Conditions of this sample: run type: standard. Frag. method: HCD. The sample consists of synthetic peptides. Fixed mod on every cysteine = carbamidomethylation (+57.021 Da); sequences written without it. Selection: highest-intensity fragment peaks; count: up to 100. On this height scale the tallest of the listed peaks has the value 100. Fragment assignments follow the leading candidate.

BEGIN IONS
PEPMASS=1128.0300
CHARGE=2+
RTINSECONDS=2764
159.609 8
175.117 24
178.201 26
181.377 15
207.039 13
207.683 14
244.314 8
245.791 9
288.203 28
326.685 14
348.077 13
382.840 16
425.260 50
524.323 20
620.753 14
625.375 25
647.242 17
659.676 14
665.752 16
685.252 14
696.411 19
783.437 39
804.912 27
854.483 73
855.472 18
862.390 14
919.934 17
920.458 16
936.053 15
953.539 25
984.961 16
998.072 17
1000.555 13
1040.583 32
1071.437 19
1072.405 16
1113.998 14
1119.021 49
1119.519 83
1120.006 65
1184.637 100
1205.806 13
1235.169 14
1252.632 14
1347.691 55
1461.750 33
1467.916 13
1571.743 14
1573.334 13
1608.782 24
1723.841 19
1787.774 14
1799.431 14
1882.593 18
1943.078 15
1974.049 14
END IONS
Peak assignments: 175.12 y1 | 288.20 y2 | 425.26 y3 | 524.32 y4 | 625.38 y5 | 696.41 y6 | 783.44 y7 | 854.48 y8 | 953.54 y9 | 1040.58 y10 | 1184.64 y12 | 1347.69 y13 | 1461.75 y14 | 1608.78 y15 | 804.91 y15(2+) | 1723.84 y16 | 919.93 y17(2+) | 647.24 b6 | 1071.44 b9 | 1119.02 precursor-H2O(2+) | 1119.52 precursor-NH3(2+)
Peptide: SSIEDDFNYGSSVASATVHIR, probability 99%
Precursor neutral mass: 2254.045 Da
Order not fixed by the main ion series: S1-E4, G10-S11